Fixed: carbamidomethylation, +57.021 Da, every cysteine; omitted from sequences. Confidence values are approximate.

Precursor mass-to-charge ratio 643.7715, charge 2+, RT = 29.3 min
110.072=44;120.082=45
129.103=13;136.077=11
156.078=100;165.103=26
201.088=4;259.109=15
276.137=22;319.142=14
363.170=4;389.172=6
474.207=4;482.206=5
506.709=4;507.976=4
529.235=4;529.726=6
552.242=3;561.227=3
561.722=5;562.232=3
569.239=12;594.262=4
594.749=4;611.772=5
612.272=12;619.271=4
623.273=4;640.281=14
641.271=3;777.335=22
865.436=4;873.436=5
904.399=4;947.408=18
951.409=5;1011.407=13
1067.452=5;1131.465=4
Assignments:
156.078	y_1 +H
319.142	y_2 +Y
482.206	y_3 +Y
569.239	y_4 +S
640.281	y_5 +A
777.335	y_6 +H
389.172	y_6++
1011.407	y_8 +SM(ox)
276.137	b_2 +FQ
363.170	b_3 +S
1131.465	b_9
947.408	y_8-CH4SO
561.227	y_9-H2O++
561.722	y_9-NH3++
259.109	b_2-NH3
904.399	b_8-CH4SO
611.772	prec-CH4SO++
110.072	imm H
120.082	imm F
136.077	imm Y
Putative peptide: FQSM(ox)HASYYH - confident
Modifications: oxidation on M4 | Molecular formula: C58H75N15O17S | Calculated mass: 1285.5186 Da | Precursor mass error: +7.6 ppm | Explained intensity: 75% | Measured neutral mass: 1285.528 Da | Stretches of unproven order: F1-Q2

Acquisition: This one is from Homo sapiens. Ion dissociation was performed by HCD.